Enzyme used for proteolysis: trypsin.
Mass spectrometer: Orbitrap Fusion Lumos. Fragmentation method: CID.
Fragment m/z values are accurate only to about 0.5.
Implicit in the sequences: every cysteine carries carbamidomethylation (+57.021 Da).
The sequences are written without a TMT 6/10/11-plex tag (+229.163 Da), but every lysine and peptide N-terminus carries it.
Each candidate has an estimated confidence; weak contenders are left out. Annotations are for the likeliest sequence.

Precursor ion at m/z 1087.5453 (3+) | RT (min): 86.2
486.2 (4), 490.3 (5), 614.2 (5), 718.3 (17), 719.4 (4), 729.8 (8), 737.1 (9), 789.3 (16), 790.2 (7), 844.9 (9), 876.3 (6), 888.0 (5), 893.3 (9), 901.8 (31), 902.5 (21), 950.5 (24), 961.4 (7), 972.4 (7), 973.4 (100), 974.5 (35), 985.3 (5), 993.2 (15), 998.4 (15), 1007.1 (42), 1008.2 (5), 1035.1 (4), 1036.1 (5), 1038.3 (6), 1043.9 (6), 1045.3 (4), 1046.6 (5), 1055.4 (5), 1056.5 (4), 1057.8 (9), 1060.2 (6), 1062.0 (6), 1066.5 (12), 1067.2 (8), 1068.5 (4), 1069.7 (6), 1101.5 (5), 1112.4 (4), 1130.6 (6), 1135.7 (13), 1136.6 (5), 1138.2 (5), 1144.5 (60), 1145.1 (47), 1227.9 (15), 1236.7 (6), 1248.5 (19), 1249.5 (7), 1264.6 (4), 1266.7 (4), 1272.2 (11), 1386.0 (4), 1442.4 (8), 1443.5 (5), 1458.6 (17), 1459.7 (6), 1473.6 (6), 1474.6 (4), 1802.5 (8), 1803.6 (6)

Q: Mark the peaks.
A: 789.3 y5 | 876.3 y6 +S | 973.4 y7 +P | 1101.5 y8 +Q | 1248.5 y9 +F | 1458.6 y11 +PL | 729.8 y11(2+) | 1272.2 y20(2+) | 718.3 b4 | 961.4 b6 +GW | 614.2 b8(2+) +HE | 1473.6 b10 +MD | 737.1 b10(2+) | 844.9 b12(2+) +SQ | 901.8 b13(2+) +N | 950.5 b14(2+) +P | 1007.1 b15(2+) +L | 1144.5 b17(2+) +FQ | 1236.7 b19(2+) +PS | 893.3 b13-NH3(2+) or b13-H2O(2+) | 998.4 b15-NH3(2+) or b15-H2O(2+) | 1135.7 b17-H2O(2+) or b17-NH3(2+) | 1227.9 b19-H2O(2+) or b19-NH3(2+) | 719.4 b4 13C | 790.2 y5 13C | 974.5 y7 13C | 1249.5 y9 13C | 1459.7 y11 13C | 1474.6 b10 13C

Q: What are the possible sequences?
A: FIIDGWHEMDSQNPLFQPSPAMNK (99%)

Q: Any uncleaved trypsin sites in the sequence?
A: None.

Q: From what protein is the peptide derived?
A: Hydroxyacyl-coenzyme A dehydrogenase, mitochondrial (HADH, P00348), residues 272 to 295.

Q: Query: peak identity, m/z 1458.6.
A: m/z 1458.6 corresponds to y11, i.e. the last 11 residues (PLFQPSPAMNK), charge 1+.